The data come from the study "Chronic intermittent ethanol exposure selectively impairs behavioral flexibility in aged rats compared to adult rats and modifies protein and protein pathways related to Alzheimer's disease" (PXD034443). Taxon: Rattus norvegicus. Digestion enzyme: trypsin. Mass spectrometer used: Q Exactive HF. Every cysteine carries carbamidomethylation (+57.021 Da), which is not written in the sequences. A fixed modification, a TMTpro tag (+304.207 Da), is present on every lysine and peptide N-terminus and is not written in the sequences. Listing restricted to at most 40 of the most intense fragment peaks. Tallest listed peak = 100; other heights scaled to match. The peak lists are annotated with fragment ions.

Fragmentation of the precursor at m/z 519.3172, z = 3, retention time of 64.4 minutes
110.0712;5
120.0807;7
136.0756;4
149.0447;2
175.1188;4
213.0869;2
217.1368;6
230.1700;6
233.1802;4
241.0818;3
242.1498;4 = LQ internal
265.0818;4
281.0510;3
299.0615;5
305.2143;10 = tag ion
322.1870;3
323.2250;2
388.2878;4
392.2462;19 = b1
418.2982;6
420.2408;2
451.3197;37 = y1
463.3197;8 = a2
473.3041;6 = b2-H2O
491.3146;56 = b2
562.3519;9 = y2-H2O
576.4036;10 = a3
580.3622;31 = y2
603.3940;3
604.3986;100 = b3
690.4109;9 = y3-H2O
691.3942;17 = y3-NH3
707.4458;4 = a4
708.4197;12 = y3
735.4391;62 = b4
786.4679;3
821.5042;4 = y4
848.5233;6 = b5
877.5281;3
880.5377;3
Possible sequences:
1. SVIMLQEK (0.99)
Modified residues: only the fixed ones | Elemental formula: C57[13C]14H124N12[15N]4O19S | Monoisotopic mass: 1554.9300 Da | Bonds covered: 7 of 7 | Neutral mass: 1554.930 Da